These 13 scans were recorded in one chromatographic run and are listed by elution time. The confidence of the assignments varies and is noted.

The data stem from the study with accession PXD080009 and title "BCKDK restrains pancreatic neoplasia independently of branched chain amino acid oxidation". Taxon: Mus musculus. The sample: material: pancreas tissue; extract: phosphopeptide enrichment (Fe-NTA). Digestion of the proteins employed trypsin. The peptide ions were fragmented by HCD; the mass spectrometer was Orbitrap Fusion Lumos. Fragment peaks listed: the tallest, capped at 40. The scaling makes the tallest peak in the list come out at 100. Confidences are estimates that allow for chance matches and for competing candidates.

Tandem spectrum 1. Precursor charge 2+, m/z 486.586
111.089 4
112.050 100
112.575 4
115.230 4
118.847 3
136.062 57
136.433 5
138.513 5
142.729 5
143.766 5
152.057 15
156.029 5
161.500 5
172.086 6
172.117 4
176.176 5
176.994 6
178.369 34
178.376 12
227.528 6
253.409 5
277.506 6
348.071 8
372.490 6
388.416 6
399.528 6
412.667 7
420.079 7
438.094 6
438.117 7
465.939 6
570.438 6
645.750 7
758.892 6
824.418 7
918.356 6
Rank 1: no reliable match

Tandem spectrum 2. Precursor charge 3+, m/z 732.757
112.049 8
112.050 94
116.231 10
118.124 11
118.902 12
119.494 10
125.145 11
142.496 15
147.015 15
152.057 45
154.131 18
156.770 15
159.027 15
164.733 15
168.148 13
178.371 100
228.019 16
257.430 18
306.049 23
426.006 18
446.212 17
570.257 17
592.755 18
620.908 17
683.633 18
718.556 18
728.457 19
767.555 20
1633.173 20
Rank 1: unassigned

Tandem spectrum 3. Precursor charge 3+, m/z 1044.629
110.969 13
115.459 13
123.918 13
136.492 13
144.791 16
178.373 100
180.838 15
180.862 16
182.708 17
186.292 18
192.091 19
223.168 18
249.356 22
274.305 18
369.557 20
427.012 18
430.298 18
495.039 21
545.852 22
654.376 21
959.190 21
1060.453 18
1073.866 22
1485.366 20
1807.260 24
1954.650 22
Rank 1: no peptide assigned

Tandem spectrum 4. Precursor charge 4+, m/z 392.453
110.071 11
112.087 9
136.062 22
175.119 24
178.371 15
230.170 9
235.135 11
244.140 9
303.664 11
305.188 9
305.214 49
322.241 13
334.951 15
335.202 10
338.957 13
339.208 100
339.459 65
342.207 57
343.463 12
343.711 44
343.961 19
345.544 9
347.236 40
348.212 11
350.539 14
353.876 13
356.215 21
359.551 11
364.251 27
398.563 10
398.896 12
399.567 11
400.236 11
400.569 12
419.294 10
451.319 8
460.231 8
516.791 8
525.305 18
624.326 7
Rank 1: unknown

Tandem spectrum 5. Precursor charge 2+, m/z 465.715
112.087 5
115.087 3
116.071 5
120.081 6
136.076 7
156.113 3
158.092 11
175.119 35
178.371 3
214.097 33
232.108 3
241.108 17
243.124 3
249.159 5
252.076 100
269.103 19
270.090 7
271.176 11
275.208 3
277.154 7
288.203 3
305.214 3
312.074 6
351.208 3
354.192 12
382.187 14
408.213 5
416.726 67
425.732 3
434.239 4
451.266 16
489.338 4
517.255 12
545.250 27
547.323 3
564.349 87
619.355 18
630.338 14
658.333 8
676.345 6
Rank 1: no peptide assigned

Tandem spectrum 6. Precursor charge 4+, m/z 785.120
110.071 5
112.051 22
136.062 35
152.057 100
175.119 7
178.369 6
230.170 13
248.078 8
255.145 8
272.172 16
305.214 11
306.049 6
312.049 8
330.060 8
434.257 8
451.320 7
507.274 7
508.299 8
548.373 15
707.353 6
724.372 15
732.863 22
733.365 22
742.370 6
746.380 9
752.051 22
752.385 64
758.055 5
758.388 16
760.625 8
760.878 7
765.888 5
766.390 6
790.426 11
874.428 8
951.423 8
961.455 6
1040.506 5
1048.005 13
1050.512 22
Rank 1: unidentified

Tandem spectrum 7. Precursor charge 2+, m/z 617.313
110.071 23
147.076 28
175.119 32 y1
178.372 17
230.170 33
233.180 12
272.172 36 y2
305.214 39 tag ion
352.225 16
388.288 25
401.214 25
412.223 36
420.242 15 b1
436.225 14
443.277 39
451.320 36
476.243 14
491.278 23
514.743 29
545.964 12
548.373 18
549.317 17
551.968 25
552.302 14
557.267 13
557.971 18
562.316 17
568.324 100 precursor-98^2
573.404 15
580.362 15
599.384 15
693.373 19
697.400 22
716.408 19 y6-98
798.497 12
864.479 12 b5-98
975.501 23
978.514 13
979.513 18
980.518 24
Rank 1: [TMTpro]-DVYLS[Phospho]PR
Probability: 0.40

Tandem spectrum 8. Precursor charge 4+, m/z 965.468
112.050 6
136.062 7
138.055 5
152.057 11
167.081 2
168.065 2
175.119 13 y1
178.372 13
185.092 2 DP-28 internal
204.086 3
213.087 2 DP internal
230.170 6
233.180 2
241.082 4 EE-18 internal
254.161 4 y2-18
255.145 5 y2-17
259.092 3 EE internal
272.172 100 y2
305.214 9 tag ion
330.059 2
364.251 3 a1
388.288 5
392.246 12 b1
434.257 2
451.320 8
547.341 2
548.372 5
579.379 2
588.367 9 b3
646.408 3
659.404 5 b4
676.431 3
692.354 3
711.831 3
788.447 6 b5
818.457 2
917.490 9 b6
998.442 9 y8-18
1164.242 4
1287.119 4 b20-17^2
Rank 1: [TMTpro]-SPVAEEPGGSGSNSSETK[TMTpro]LS[Phospho]PREEEELDPR
Probability: 0.25
Close rivals: [TMTpro]-SPVAEEPGGS[Phospho]GSNSSETK[TMTpro]LSPREEEELDPR 0.10; [TMTpro]-SPVAEEPGGSGS[Phospho]NSSETK[TMTpro]LSPREEEELDPR 0.05; [TMTpro]-SPVAEEPGGSGSNS[Phospho]SETK[TMTpro]LSPREEEELDPR 0.05

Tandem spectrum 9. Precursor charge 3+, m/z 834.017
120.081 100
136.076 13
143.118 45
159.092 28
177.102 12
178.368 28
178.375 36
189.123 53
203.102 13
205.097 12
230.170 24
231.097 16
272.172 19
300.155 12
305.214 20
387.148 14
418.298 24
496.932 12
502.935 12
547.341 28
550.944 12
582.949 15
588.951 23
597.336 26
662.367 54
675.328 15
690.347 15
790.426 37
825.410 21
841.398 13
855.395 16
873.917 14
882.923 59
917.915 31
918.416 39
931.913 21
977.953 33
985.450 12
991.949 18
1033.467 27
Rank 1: unknown

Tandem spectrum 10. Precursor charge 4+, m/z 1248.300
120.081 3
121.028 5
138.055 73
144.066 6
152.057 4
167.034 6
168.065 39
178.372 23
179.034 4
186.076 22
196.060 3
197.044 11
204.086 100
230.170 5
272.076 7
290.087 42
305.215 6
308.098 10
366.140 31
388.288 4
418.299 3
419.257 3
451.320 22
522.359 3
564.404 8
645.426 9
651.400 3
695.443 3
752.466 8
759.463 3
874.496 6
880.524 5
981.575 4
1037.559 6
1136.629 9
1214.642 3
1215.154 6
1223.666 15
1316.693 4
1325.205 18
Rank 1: no peptide assigned

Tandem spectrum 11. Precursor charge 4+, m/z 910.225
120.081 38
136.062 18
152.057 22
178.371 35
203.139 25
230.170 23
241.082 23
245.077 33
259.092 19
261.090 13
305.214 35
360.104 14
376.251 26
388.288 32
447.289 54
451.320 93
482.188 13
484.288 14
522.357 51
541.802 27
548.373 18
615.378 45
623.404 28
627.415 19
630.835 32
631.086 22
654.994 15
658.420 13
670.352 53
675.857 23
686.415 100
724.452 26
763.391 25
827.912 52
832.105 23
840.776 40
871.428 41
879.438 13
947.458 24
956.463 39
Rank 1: no peptide assigned

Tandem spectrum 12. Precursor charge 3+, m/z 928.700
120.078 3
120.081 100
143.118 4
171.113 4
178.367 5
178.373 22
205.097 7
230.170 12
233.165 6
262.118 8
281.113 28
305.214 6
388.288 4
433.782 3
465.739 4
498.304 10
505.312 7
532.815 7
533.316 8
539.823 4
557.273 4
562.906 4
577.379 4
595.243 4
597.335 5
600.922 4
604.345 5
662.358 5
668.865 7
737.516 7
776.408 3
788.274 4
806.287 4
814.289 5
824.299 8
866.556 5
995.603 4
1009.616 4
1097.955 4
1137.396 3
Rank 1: no reliable match

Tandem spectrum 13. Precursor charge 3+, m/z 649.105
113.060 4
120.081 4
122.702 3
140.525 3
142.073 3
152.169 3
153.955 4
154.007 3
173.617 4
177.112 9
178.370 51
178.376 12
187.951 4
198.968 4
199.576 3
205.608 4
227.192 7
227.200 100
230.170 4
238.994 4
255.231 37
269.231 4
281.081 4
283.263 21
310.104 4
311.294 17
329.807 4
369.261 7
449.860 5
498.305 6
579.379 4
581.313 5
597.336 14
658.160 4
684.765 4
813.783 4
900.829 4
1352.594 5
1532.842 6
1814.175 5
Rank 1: no peptide assigned